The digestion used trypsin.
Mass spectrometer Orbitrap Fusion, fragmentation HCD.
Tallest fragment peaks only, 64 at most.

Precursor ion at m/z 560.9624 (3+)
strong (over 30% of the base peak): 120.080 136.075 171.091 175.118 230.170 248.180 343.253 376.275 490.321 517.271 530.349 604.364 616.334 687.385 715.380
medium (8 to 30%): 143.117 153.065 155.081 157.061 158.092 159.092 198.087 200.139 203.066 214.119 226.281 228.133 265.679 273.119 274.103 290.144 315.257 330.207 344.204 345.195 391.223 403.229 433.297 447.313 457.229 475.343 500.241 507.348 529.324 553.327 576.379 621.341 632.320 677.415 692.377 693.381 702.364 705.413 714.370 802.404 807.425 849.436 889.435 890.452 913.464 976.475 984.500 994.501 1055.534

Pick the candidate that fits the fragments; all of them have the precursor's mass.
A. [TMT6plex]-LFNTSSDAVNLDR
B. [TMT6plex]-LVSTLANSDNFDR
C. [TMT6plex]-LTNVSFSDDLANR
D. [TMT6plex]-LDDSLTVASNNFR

A, i.e. [TMT6plex]-LFNTSSDAVNLDR. Tally of matched b and y ions: 13 for A, 3 for B, 2 for C and 3 for D.

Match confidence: high, 99%
Interpreted peaks: {"y1+": 175.12, "y2+": 290.14, "y3+": 403.23, "y4+": 517.27, "y5+": 616.33, "y7+": 802.40, "y8+": 889.44, "y9+": 976.48, "b1+": 343.25, "b2+": 490.32, "b3+": 604.36, "b4+": 705.41, "b7+": 994.50, "y1-NH3+": 158.09, "y2-NH3+": 273.12, "y4-NH3+": 500.24, "a1+": 315.26, "a4+": 677.42, "NL-CO internal": 200.14, "SD internal": 203.07, "VN internal": 214.12, "NL internal": 228.13, "SDA internal": 274.10, "immonium F": 120.08, "cleaved tag": 230.17}